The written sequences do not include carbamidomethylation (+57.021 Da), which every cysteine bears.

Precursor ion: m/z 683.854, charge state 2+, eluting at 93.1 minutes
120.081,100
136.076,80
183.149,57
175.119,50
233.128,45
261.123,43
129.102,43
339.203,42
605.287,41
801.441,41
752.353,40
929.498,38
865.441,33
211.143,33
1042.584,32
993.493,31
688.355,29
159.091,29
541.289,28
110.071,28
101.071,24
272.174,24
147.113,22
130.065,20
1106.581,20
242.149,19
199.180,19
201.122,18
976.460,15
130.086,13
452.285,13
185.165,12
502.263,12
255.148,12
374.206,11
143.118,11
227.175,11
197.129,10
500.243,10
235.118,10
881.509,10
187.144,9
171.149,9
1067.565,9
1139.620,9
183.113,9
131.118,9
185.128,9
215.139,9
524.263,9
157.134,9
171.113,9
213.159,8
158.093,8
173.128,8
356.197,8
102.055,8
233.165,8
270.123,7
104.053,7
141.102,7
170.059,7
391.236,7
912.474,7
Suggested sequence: YPLQLFPM[Oxidation]WR
Probability: 99%
Formula: C67H95N15O14S; Calculated monoisotopic mass: 1365.6904 Da; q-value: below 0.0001; Protein: Metalloreductase STEAP4 (STEAP4, Q687X5); Residues: 192-201; Taxon: Homo sapiens; Order taken from the database: Y1-P2, P7-W9
Matched peaks: {"y1 +R": 175.119, "y4 +PM[Oxidation]W": 605.287, "y5 +F": 752.353, "y6 +L": 865.441, "y7 +Q": 993.493, "y8 +L": 1106.581, "b2 +YP": 261.123, "b3 +L": 374.206, "b4 +Q": 502.263, "y1-NH3": 158.093, "y4-CH4SO": 541.289, "y5-CH4SO": 688.355, "y6-CH4SO": 801.441, "y7-CH4SO": 929.498, "y7-NH3": 976.460, "y8-CH4SO": 1042.584, "b3-H2O": 356.197, "a2": 233.128, "int(PL-CO)": 183.149, "int(PL)": 211.143, "int(LQ)": 242.149, "int(PLQ)": 339.203, "int(PLQL)": 452.285, "Q immonium": 101.071, "M immonium": 104.053, "F immonium": 120.081, "Y immonium": 136.076, "W immonium": 159.091}

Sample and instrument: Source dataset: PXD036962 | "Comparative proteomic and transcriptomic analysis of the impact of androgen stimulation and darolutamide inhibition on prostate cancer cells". Sample organism: Homo sapiens. Conditions of this sample: strain: VCaP; material: prostate cancer cell line. The proteins underwent trypsin digestion. Setup: Q Exactive Plus, HCD.